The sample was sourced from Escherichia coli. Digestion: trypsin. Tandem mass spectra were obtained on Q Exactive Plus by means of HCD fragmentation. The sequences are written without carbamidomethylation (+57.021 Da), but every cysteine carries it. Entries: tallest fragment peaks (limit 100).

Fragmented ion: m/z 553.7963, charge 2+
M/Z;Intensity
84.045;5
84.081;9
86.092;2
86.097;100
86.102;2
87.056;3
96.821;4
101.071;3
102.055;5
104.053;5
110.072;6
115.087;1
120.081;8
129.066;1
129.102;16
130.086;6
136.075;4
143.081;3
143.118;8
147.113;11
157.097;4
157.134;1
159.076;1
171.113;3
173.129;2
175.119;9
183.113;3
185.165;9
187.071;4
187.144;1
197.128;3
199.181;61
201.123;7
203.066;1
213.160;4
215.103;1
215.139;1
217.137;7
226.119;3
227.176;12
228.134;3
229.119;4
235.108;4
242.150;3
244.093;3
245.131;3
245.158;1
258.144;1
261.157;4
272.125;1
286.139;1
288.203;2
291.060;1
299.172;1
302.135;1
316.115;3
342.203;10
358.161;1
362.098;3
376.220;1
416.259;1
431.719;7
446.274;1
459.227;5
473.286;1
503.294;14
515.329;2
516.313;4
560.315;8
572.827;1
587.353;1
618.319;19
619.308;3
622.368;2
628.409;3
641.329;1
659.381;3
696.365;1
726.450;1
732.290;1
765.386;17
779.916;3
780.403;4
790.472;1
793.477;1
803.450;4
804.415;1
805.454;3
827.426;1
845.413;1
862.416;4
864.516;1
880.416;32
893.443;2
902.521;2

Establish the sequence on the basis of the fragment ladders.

Precursor at m/z 553.7963 and 2+, hence neutral mass 1105.578 Da.

The y series is read from the C-terminus and starts from water plus a proton (19.018):
y1 175.119: +156.101 = R
y2 288.203: +113.084 = L/I
y4 446.274: +158.071 = maybe A + S, or G + T; order not shown
y5 503.294: +57.020 = G
y6 618.319: +115.025 = a gap consistent with D
y7 765.386: +147.067 = F
y8 880.416: +115.030 = D
Final y -> MH+: 226.17 = a gap consistent with L/I + L/I

From the N-terminus, the b series, with one proton (1.007) as its origin:
b2 227.176: +226.169 = a gap consistent with L/I + L/I
b3 342.203: +115.027 = D

From these steps alone: [226.169]DF[115.025]G[158.071]LR. I and L are not distinguished.

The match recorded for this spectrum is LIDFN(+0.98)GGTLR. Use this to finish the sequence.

The gap of 226.169 is LI, calculated 226.168.
The gap of 115.025 is N(+0.98), calculated 115.027.
The gap of 158.071 is GT, calculated 158.069.
Calculated mass 1105.577 Da; observed 1105.578 Da.

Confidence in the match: 0.99
Interpreted peaks: 175.119 y1 +R, 288.203 y2 +L, 446.274 y4 +GT, 503.294 y5 +G, 618.319 y6 +N(+0.98), 765.386 y7 +F, 880.416 y8 +D, 227.176 b2 +LI, 342.203 b3 +D, 199.181 a2, 159.076 int. GT, 187.144 int. TL-CO, 197.128 int. TL-H2O, 201.123 int. ID-CO, 215.139 int. TL, 229.119 int. ID, 86.097 imm(L/I), 120.081 imm(F)